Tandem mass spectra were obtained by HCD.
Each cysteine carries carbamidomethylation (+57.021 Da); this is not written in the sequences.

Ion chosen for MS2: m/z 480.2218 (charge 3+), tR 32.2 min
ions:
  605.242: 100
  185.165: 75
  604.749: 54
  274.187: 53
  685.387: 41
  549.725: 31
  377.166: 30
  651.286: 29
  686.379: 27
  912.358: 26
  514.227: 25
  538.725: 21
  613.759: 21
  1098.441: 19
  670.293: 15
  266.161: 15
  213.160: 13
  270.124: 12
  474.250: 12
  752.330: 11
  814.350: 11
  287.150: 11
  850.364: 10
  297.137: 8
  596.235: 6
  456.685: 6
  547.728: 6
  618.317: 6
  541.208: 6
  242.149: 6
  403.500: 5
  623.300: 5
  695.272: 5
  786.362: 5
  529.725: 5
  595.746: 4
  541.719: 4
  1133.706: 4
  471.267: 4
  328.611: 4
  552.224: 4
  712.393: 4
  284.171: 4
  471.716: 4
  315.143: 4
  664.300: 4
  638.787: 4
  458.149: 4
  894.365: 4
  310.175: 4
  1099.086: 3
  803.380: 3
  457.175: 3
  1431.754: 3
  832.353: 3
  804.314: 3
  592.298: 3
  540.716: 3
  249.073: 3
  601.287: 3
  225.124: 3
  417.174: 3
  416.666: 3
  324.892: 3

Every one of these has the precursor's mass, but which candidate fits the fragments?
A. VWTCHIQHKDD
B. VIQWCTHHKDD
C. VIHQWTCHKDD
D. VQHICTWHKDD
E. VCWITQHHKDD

Answer: B
Compare the matched b and y ions: 4 for A, 12 for B, 6 for C, 4 for D and 5 for E.

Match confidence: firm
Annotation:
185.165  a(2)
213.160  b(2)
242.149  IQ internal
249.073  y(2)
266.161  HK internal
287.150  QW-CO internal
315.143  QW internal
377.166  y(3)
456.685  y(7)^2
514.227  y(4)
540.716  y(8)-H2O^2
541.208  y(8)-NH3^2
549.725  y(8)^2
604.749  y(9)-H2O^2
605.242  y(9)-NH3^2
613.759  y(9)^2
651.286  y(5)
670.293  y(10)^2
752.330  y(6)
912.358  y(7)
1098.441  y(8)